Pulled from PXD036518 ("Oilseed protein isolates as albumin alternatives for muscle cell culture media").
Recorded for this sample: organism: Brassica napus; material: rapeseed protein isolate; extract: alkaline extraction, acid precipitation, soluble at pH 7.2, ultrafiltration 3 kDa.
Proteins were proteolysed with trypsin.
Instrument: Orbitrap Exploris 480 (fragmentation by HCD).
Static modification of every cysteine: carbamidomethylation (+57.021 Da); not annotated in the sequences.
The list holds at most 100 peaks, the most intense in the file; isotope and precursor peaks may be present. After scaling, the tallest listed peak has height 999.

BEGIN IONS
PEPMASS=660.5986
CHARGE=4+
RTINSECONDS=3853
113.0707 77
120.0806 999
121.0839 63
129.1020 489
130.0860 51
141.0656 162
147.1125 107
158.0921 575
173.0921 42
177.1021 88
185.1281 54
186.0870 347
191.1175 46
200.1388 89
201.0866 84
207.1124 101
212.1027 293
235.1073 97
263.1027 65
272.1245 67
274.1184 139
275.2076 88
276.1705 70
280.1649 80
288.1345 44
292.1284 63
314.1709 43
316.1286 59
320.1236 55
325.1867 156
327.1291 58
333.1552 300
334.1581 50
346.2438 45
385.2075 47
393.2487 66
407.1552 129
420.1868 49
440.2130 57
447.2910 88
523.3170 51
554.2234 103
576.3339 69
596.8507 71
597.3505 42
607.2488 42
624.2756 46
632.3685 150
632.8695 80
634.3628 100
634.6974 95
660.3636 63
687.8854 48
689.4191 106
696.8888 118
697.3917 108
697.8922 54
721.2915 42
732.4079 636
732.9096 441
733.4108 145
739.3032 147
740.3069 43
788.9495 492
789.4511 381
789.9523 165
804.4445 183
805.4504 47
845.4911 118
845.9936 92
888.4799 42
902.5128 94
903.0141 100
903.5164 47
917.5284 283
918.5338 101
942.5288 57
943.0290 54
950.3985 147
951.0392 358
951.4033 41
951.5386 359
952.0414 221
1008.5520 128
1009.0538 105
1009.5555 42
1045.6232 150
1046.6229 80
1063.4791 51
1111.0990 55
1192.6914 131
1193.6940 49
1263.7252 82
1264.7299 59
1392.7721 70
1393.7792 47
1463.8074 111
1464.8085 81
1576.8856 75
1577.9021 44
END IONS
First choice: NAFSGFDPNIIAEAFKIDIETAKK
Probability: 0.99
Modifications: none
Elemental formula: C121H187N29O37
Error: +0.4 ppm
Intensity explained: 94%
Measured neutral mass: 2638.365 Da
Order not fixed by the main ion series: N1-A2, G5-F6
Assigned peaks:
y1: 147.1125
y2: 275.2076
y3: 346.2438
y4: 447.2910
y5: 576.3339
y6: 689.4191
y7: 804.4445
y8: 917.5284
y9: 1045.6232
y9++: 523.3170
y10: 1192.6914
y10++: 596.8507
y11: 1263.7252
y11++: 632.3685
y12: 1392.7721
y12++: 696.8888
y13: 1463.8074
y13++: 732.4079
y14: 1576.8856
y14++: 788.9495
y15++: 845.4911
y16++: 902.5128
y17++: 951.0392
y17+++: 634.3628
y18++: 1008.5520
b2: 186.0870
b3: 333.1552
b4: 420.1868
b6: 624.2756
b7: 739.3032
b9: 950.3985
b10: 1063.4791
y1-H2O: 129.1020
y1-NH3: 130.0860
y12-H2O++: 687.8854
y17-NH3++: 942.5288
b3-NH3: 316.1286
b6-NH3: 607.2488
b7-H2O: 721.2915
a2: 158.0921
internal TA: 173.0921
internal IA: 185.1281
internal AK: 200.1388
internal AE: 201.0866
internal FS-CO: 207.1124
internal PN: 212.1027
internal FS: 235.1073
internal FD: 263.1027
internal AEA: 272.1245
internal FSG-H2O: 274.1184
internal FK: 276.1705
internal FSG: 292.1284
internal IAE: 314.1709
internal GFD: 320.1236
internal PNI: 325.1867
internal DPN: 327.1291
internal IAEA: 385.2075
internal SGFD: 407.1552
internal DPNI: 440.2130
immonium F: 120.0806
immonium F isotope: 121.0839
b3 isotope: 334.1581
y10++ isotope: 597.3505
y11++ isotope: 632.8695
y17+++ isotope: 634.6974
y12++ isotope: 697.3917
y12++ 2nd isotope: 697.8922
y13++ isotope: 732.9096
y13++ 2nd isotope: 733.4108
b7 isotope: 740.3069
y14++ isotope: 789.4511
y14++ 2nd isotope: 789.9523
y7 isotope: 805.4504
y15++ isotope: 845.9936
y16++ isotope: 903.0141
y16++ 2nd isotope: 903.5164
y8 isotope: 918.5338
y17-NH3++ isotope: 943.0290
b9 isotope: 951.4033
y17++ isotope: 951.5386
y17++ 2nd isotope: 952.0414
y18++ isotope: 1009.0538
y18++ 2nd isotope: 1009.5555
y9 isotope: 1046.6229
y10 isotope: 1193.6940
y11 isotope: 1264.7299
y12 isotope: 1393.7792
y13 isotope: 1464.8085
y14 isotope: 1577.9021